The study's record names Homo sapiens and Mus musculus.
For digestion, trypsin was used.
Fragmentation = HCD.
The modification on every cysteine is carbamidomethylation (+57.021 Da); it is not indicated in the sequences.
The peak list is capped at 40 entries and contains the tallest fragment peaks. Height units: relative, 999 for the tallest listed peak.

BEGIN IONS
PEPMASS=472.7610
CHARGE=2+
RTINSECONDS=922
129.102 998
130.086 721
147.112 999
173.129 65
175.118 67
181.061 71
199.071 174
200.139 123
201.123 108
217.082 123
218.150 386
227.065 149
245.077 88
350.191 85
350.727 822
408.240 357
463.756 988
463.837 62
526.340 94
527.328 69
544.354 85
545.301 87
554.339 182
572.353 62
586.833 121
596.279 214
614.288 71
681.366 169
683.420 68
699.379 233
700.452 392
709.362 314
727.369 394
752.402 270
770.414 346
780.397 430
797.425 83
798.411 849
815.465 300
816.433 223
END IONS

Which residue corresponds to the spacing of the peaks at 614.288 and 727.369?
The interval measures 113.081 and matches leucine or isoleucine (L/I), residue mass 113.084.

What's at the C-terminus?
Residue: lysine (K).

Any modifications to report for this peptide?
No, none.

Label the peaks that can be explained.
147.112 y1+; 218.150 y2+; 544.354 y5+; 700.452 y7+; 350.727 y7++; 815.465 y8+; 408.240 y8++; 245.077 b2+; 614.288 b6+; 727.369 b7+; 798.411 b8+; 129.102 y1-H2O+; 130.086 y1-NH3+; 200.139 y2-H2O+; 201.123 y2-NH3+; 527.328 y5-NH3+; 683.420 y7-NH3+; 227.065 b2-H2O+; 596.279 b6-H2O+; 709.362 b7-H2O+; 780.397 b8-H2O+; 217.082 a2+; 699.379 a7+; 770.414 a8+; 463.756 p-H2O++

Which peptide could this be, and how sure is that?
#1 EDGVRGLAK 0.99

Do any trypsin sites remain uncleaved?
Count: 1. Location: after R5.

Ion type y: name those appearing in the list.
y1, y2, y5, y7 and y8.

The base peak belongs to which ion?
The ion y1+ accounts for m/z 147.112: the last residue (K), charge 1+.

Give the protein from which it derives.
Solute carrier family 25 member 3 (SLC25A3, Q00325, Homo sapiens), residues 113 to 121; number of other genes with the same peptide: 1.